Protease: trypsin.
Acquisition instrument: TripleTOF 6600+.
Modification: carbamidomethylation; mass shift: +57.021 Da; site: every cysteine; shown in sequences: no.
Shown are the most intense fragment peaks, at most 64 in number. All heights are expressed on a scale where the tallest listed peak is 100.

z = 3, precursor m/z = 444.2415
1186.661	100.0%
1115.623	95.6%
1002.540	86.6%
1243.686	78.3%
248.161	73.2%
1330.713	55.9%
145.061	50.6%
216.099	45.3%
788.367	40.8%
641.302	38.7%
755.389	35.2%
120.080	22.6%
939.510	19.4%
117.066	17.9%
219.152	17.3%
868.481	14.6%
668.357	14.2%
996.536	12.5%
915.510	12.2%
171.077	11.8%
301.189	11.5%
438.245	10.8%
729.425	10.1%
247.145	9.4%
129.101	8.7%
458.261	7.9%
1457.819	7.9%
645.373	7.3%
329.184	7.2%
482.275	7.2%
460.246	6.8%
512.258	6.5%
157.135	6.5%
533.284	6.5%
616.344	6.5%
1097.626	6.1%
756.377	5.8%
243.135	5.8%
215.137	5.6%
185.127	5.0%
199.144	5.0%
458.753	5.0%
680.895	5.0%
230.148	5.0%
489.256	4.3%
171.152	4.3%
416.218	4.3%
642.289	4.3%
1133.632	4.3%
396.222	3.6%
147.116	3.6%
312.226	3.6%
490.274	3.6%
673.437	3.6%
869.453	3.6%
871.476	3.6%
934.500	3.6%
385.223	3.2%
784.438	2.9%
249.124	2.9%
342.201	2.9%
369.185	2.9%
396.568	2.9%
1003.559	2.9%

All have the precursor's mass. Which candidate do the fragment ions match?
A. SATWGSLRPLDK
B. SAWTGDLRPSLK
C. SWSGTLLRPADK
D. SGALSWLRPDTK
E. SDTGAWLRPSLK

It's D: SGALSWLRPDTK.

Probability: 99%
Fragment matches:
y10: 1186.66
y9: 1115.62
y8: 1002.54
y11: 1243.69
y2: 248.16
parent: 1330.71
b2: 145.06
b3: 216.10
a2: 117.07
y7: 915.51
a4: 301.19
parent-H2O^3: 438.25
y6: 729.43
y1-H2O: 129.10
y7^2: 458.26
b4: 329.18
int(LRPD): 482.28
y4: 460.25
int(AL-CO): 157.14
b10-H2O^2: 533.28
y5: 616.34
y9-H2O: 1097.63
int(AL): 185.13
y2-H2O: 230.15
b5: 416.22
b8: 871.48